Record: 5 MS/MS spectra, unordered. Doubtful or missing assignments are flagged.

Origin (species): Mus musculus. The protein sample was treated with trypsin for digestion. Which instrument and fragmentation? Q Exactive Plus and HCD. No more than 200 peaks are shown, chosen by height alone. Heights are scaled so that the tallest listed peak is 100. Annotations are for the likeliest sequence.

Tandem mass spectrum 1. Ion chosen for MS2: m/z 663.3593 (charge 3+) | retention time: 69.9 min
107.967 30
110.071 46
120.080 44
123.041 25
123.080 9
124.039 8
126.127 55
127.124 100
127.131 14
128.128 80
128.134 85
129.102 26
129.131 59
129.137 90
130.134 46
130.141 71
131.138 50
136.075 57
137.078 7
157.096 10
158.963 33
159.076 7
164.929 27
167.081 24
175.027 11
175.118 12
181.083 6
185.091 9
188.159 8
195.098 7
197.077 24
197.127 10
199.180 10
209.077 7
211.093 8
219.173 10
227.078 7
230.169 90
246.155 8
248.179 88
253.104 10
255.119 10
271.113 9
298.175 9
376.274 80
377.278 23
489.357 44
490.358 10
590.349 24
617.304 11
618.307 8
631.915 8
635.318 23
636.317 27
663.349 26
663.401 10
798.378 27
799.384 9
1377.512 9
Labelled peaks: no assignments
Suggested sequence: unassigned
Observed mass: 1987.056 Da

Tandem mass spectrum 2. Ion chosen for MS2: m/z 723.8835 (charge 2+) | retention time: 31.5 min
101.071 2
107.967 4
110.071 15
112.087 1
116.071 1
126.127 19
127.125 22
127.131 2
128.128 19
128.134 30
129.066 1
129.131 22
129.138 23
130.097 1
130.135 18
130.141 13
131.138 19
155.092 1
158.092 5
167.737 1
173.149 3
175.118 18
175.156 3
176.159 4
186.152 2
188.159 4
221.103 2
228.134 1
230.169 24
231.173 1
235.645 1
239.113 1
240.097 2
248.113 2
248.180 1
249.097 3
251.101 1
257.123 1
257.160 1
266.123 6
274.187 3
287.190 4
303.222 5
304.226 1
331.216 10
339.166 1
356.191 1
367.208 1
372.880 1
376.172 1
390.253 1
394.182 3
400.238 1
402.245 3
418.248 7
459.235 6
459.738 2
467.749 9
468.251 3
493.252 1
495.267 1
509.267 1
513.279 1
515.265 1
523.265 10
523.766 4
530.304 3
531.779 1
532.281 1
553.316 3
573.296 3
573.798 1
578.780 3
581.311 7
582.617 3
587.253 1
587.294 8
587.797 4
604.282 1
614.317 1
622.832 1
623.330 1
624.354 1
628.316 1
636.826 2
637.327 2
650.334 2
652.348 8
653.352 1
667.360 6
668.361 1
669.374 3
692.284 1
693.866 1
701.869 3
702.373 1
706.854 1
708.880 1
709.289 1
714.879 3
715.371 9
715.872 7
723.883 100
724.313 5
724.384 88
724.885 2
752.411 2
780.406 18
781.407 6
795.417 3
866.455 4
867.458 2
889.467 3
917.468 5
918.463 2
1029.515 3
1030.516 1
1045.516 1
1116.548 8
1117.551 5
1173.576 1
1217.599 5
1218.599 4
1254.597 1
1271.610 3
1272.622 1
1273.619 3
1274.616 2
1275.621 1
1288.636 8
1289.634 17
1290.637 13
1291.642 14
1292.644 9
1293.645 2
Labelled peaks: y1 +R 175.12 | y2 +V 274.19 | y3 +Q 402.25 | y4 +Q 530.30 | y5 +H 667.36 | y6 +Q 795.42 | y7 +A 866.46 | y8 +Y 1029.52 | y8^2+ 515.27 | y9 +S 1116.55 | b1 +(tmt)-T 331.22 | b2 +S 418.25 | b3 +Y 581.31 | b4 +A 652.35 | b5 +Q 780.41 | b6 +H 917.47 | b6^2+ 459.24 | b7 +Q 1045.52 | b7^2+ 523.27 | b8 +Q 1173.58 | b8^2+ 587.29 | b9^2+ +V 636.83 | y1-NH3 158.09 | y2-NH3 257.16 | y4-NH3 513.28 | y5-NH3 650.33 | b2-H2O 400.24 | b8-NH3^2+ 578.78 | b9-NH3^2+ 628.32 | a1 303.22 | a2 390.25 | a3 553.32 | a4 624.35 | a5 752.41 | a6 889.47 | p-H2O^2+ 714.88 | p-NH3^2+ 715.37 | p^2+ 723.88 | int(QV) 228.13 | int(SY) 251.10 | int(QQ) 257.12 | int(QH) 266.12 | int(QQV) 356.19 | int(QHQ) 394.18 | int(HQQV) 493.25 | immonium Q 101.07 | immonium H 110.07 | immonium R-NH3 112.09 | whole tag 230.17 | reporter 126.13 | reporter 127.13 | reporter 127.13 | reporter 128.13 | reporter 128.13 | reporter 129.13 | reporter 129.14 | reporter 130.14 | reporter 130.14 | reporter 131.14 | whole tag 13C 231.17 | a1 13C 304.23 | b6^2+ 13C 459.74 | b7^2+ 13C 523.77 | b8^2+ 13C 587.80 | b9^2+ 13C 637.33 | b4 13C 653.35 | y5 13C 668.36 | p-NH3^2+ 13C 715.87 | p^2+ 13C 724.38 | p^2+ 13C2 724.89 | b5 13C 781.41 | y7 13C 867.46 | y8 13C 1030.52 | y9 13C 1117.55
Suggested sequence: (tmt)-TSYAQHQQVR (prob. 99%)
Observed mass: 1445.752 Da; Order not fixed by the main ion series: none

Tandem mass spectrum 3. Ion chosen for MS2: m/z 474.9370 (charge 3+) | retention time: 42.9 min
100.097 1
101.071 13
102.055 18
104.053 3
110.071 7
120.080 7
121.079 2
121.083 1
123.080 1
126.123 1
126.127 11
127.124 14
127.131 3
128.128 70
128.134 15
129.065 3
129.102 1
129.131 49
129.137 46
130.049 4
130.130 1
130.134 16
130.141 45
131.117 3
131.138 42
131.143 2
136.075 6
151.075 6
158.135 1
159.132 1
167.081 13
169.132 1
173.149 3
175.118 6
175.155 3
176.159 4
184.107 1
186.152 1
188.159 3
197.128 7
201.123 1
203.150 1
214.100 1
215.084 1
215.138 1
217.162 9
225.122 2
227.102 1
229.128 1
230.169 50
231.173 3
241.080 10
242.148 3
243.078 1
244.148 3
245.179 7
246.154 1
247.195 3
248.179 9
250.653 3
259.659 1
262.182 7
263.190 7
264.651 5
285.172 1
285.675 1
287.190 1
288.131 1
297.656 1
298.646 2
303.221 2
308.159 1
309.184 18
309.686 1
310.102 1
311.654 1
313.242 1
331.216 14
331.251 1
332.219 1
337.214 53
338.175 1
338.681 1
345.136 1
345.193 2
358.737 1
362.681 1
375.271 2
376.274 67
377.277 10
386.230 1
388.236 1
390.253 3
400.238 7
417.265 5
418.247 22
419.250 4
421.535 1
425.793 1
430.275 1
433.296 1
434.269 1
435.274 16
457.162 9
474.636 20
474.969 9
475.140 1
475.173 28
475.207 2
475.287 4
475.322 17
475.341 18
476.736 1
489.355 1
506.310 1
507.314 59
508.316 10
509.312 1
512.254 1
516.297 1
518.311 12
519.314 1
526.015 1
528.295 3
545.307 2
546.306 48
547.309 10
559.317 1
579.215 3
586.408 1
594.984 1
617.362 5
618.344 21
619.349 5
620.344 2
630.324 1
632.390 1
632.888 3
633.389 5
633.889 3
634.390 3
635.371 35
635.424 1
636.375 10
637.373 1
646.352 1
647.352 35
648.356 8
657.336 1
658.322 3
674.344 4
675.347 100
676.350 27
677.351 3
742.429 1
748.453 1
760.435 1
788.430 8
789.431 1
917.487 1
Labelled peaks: y1 +K(tmt) 376.27 | y2 +M 507.31 | y3 +Q 635.37 | y4 +I 748.45 | b1 +(tmt)-T 331.22 | b2 +S 418.25 | b3 +Q 546.31 | b4 +E 675.35 | b5 +I 788.43 | y3-H2O 617.36 | y3-NH3 618.34 | b2-H2O 400.24 | b3-H2O 528.30 | b4-H2O 657.34 | b4-NH3 658.32 | a1 303.22 | a2 390.25 | a3 518.31 | a4 647.35 | a5 760.44 | int(IQ) 242.15 | int(SQE) 345.14 | immonium Q 101.07 | immonium E 102.06 | immonium M 104.05 | whole tag 230.17 | reporter 126.12 | reporter 126.13 | reporter 127.12 | reporter 127.13 | reporter 128.13 | reporter 128.13 | reporter 129.13 | reporter 129.14 | reporter 130.13 | reporter 130.13 | reporter 130.14 | reporter 131.14 | reporter 131.14 | whole tag 13C 231.17 | b1 13C 332.22 | y1 13C 377.28 | b2 13C 419.25 | y2 13C 508.32 | a3 13C 519.31 | b3 13C 547.31 | y3-NH3 13C 619.35 | y3 13C 636.38 | y3 13C2 637.37 | a4 13C 648.36 | b4 13C 676.35 | b4 13C2 677.35 | b5 13C 789.43
Suggested sequence: (tmt)-TSQEIQMK(tmt) (prob. 50%); or (tmt)-TSQELQMK(tmt) (prob. 50%)
These differ only by I and L, which have the same mass.
Observed mass: 1421.789 Da

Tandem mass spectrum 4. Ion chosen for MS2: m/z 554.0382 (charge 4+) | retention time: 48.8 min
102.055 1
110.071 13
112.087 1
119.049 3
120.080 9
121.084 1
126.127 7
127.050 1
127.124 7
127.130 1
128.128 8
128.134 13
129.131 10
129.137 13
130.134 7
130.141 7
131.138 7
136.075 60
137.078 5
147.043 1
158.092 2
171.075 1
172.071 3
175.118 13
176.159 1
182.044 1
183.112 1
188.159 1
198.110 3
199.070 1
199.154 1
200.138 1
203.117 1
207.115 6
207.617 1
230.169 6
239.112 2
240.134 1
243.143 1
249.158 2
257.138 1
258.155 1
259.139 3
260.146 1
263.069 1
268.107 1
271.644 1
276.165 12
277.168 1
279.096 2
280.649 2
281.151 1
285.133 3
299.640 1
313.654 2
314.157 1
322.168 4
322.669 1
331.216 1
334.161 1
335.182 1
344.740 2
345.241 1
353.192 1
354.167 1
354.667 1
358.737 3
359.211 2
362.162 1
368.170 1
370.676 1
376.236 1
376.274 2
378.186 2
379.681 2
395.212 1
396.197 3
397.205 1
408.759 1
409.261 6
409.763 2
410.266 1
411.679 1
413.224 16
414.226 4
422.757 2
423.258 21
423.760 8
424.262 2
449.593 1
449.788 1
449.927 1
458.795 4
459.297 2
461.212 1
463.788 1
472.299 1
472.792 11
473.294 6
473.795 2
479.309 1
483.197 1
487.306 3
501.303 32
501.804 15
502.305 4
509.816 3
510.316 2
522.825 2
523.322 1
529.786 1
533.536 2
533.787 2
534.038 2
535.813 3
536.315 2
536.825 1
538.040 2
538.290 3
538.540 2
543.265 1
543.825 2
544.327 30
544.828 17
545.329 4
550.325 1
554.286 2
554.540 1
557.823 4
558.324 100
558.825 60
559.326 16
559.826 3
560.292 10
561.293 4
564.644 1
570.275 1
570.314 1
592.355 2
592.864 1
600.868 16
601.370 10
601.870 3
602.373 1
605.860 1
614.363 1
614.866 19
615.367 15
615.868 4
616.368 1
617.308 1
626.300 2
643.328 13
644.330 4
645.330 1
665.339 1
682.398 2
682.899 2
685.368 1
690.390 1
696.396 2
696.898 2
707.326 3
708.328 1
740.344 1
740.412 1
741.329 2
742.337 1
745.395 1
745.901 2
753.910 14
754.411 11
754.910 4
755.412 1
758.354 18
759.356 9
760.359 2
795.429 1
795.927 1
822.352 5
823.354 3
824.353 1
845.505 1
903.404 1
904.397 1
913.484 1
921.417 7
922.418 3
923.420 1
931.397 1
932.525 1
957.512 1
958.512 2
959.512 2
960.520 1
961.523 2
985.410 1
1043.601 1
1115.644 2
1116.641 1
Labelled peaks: y1 +R 175.12 | y2 +T 276.17 | y3 +H 413.22 | y3^2+ 207.12 | y4 +F 560.29 | y4^2+ 280.65 | y5 +M(ox) 707.33 | y5^2+ 354.17 | y6 +D 822.35 | y6^2+ 411.68 | y7 +Y 985.41 | b1 +(tmt)-E 359.21 | b2^2+ +K(tmt) 358.74 | b3 +E 845.51 | b3^2+ 423.26 | b4^2+ +V 472.79 | b5^2+ +G 501.30 | b6 +N 1115.64 | b6^2+ 558.32 | b7^2+ +L 614.87 | b8^2+ +Y 696.40 | b9^2+ +D 753.91 | y1-NH3 158.09 | y2-H2O 258.16 | y2-NH3 259.14 | y3-H2O 395.21 | y3-NH3 396.20 | y3-H2O^2+ 198.11 | y4-NH3 543.27 | y4-H2O^2+ 271.64 | y5-CH4SO 643.33 | y5-CH4SO^2+ 322.17 | y6-CH4SO 758.35 | y6-CH4SO^2+ 379.68 | y7-CH4SO 921.42 | b4-H2O^2+ 463.79 | b7-H2O^2+ 605.86 | b9-NH3^2+ 745.40 | a1 331.22 | p-CH4SO^4+ 538.04 | int(GN) 172.07 | int(HT) 239.11 | int(FH-CO) 257.14 | int(DM(ox)) 263.07 | int(YD) 279.10 | int(FH) 285.13 | int(K(tmt)E) 487.31 | immonium E 102.06 | immonium H 110.07 | immonium R-NH3 112.09 | immonium F 120.08 | immonium Y 136.08 | whole tag 230.17 | reporter 126.13 | reporter 127.12 | reporter 127.13 | reporter 128.13 | reporter 128.13 | reporter 129.13 | reporter 129.14 | reporter 130.13 | reporter 130.14 | reporter 131.14 | immonium F 13C 121.08 | immonium Y 13C 137.08 | y3^2+ 13C 207.62 | y2 13C 277.17 | y4^2+ 13C 281.15 | y5-CH4SO^2+ 13C 322.67 | y3 13C 414.23 | b3^2+ 13C 423.76 | b3^2+ 13C2 424.26 | b4^2+ 13C 473.29 | b4^2+ 13C2 473.80 | b5^2+ 13C 501.80 | b5^2+ 13C2 502.31 | p-CH4SO^4+ 13C 538.29 | p-CH4SO^4+ 13C2 538.54 | b6^2+ 13C 558.83 | b6^2+ 13C2 559.33 | b6^2+ 13C3 559.83 | y4 13C 561.29 | b7^2+ 13C 615.37 | b7^2+ 13C2 615.87 | b7^2+ 13C3 616.37 | y5-CH4SO 13C 644.33 | y5-CH4SO 13C2 645.33 | b8^2+ 13C 696.90 | y5 13C 708.33 | b9^2+ 13C 754.41 | b9^2+ 13C2 754.91 | b9^2+ 13C3 755.41 | y6-CH4SO 13C 759.36 | y6-CH4SO 13C2 760.36 | y6 13C 823.35 | y6 13C2 824.35 | y7-CH4SO 13C 922.42 | y7-CH4SO 13C2 923.42 | b6 13C 1116.64
Suggested sequence: (tmt)-EK(tmt)EVGNLYDM(ox)FHTR (prob. 99%)
From protein: Deoxynucleoside triphosphate triphosphohydrolase SAMHD1 (Samhd1, Q60710); Protein's organism: Mus musculus; Observed mass: 2212.124 Da; Order not fixed by the main ion series: none

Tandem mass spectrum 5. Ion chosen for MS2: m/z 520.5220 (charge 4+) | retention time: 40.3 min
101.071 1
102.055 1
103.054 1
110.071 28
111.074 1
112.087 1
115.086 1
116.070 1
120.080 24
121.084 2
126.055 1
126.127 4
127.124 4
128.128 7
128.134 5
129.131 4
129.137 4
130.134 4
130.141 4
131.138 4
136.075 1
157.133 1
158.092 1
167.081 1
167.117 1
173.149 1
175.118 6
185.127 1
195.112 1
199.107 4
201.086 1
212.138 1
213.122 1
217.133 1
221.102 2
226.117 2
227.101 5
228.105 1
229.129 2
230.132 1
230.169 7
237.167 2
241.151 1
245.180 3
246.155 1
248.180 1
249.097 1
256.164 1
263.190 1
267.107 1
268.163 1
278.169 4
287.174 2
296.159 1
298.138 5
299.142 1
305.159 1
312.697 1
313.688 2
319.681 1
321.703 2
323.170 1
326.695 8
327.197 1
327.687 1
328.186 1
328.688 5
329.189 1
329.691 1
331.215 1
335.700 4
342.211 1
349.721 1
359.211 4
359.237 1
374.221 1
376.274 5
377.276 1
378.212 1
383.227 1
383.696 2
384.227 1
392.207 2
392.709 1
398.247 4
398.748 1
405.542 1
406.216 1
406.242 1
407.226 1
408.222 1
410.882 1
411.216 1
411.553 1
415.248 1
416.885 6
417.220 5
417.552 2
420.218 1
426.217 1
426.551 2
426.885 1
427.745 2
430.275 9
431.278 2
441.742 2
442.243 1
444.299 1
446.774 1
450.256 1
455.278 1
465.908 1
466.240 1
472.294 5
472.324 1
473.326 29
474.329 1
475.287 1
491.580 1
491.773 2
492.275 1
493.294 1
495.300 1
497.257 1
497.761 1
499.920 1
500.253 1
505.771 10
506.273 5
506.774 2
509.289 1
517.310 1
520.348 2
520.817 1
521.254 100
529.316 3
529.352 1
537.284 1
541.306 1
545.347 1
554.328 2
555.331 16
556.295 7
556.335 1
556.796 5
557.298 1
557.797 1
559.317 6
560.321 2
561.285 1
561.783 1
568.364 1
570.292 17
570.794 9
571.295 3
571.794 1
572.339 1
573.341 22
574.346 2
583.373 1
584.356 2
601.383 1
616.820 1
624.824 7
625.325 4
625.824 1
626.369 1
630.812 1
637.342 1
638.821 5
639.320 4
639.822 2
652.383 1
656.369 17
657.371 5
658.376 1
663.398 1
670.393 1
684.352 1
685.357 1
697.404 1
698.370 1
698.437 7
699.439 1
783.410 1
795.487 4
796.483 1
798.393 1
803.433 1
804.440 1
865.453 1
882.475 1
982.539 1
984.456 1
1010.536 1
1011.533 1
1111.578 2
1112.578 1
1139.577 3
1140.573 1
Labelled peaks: y1 +R 175.12 | y2 +A 246.16 | y3 +L 359.24 | y4 +A 430.28 | y5 +E 559.32 | y6 +P 656.37 | y6^2+ 328.69 | y7 +F 803.43 | b2 +(tmt)-MR 517.31 | b3^2+ +H 327.69 | b4 +E 783.41 | b4^2+ 392.21 | b5 +V 882.48 | b5^2+ 441.74 | b6 +Q 1010.54 | b6^2+ 505.77 | b7 +E 1139.58 | b7^2+ 570.29 | b8^2+ +H 638.82 | b8^3+ 426.22 | y1-NH3 158.09 | y2-NH3 229.13 | y3-NH3 342.21 | y5-H2O 541.31 | y6-H2O^2+ 319.68 | b3-NH3 637.34 | b4-NH3^2+ 383.70 | b5-NH3 865.45 | b6-NH3^2+ 497.26 | b7-H2O^2+ 561.29 | a3 626.37 | a6 982.54 | a7 1111.58 | int(AL-CO) 157.13 | int(AL) 185.13 | int(PE-CO) 199.11 | int(EA) 201.09 | int(PE) 227.10 | int(HE-H2O) 249.10 | int(ALA) 256.16 | int(HE) 267.11 | int(PEA) 298.14 | immonium Q 101.07 | immonium E 102.06 | immonium H 110.07 | immonium R-NH3 112.09 | immonium F 120.08 | whole tag 230.17 | reporter 126.13 | reporter 127.12 | reporter 128.13 | reporter 128.13 | reporter 129.13 | reporter 129.14 | reporter 130.13 | reporter 130.14 | reporter 131.14 | immonium H 13C 111.07 | immonium F 13C 121.08 | int(PE) 13C 228.11 | y2-NH3 13C 230.13 | int(PEA) 13C 299.14 | b3^2+ 13C 328.19 | y6^2+ 13C 329.19 | y6^2+ 13C2 329.69 | b4^2+ 13C 392.71 | y4 13C 431.28 | b5^2+ 13C 442.24 | b6-NH3^2+ 13C 497.76 | b6^2+ 13C 506.27 | b6^2+ 13C2 506.77 | y5 13C 560.32 | b7-H2O^2+ 13C 561.78 | b7^2+ 13C 570.79 | b7^2+ 13C2 571.30 | b7^2+ 13C3 571.79 | b8^2+ 13C 639.32 | b8^2+ 13C2 639.82 | y6 13C 657.37 | y6 13C2 658.38 | y7 13C 804.44 | b6 13C 1011.53 | a7 13C 1112.58 | b7 13C 1140.57
Suggested sequence: (tmt)-MRHEVQEHFPEALAR (prob. 99%)
Observed mass: 2078.059 Da; Order not fixed by the main ion series: M1-R2